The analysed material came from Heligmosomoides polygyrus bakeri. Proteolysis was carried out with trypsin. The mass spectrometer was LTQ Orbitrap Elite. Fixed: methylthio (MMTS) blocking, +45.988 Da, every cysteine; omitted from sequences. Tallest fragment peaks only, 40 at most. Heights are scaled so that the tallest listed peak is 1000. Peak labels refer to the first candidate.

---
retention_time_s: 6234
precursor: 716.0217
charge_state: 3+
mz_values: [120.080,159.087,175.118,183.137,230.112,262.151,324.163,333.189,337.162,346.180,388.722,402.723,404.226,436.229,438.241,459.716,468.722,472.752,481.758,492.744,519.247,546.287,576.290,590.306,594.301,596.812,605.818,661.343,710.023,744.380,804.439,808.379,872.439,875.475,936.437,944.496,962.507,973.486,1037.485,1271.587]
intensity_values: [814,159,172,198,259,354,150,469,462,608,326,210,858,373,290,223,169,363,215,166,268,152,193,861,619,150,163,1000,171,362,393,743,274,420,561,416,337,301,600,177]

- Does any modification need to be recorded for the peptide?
  Yes, it has oxidation on M14.

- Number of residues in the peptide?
  20 residues in total.

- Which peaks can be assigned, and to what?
  y1+ +R	175.118
y2+ +S	262.151
y3+ +A	333.189
y4+ +A	404.226
y5+ +W	590.306
y6+ +A	661.343
y7+ +M(+15.99)	808.379
y8+ +Q	936.437
y8++	468.722
y9+ +T	1037.485
y9++	519.247
y11+ +SF	1271.587
b3+ +AQH	337.162
b4+ +V	436.229
b6+ +GT	594.301
b7++ +P	346.180
b8+ +I	804.439
b8++	402.723
b9+ +A	875.475
b9++	438.241
b10+ +S	962.507
b10++	481.758
b12++ +FT	605.818
y7-CH4SO+	744.380
y8-CH4SO+	872.439
y8-H2O++	459.716
y9-CH4SO+	973.486
b6-H2O+	576.290
b10-H2O+	944.496
b10-H2O++	472.752
b11-H2O++	546.287
b12-H2O++	596.812
parent-H2O+++	710.023
int TQ	230.112
imm F	120.080

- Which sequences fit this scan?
  - AQHVGTPIASFTQM(+15.99)AWAASR, probability 99%

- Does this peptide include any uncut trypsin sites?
  There are none.

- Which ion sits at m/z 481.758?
  m/z 481.758 is labelled b10++, which refers to the first 10 residues (AQHVGTPIAS), charge 2+.

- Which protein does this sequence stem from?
  Venom allergen/ancylostoma secreted protein-like 1 isoform 1 (G4XWW3), residues 398 to 417; it is shared, with other genes numbering 2.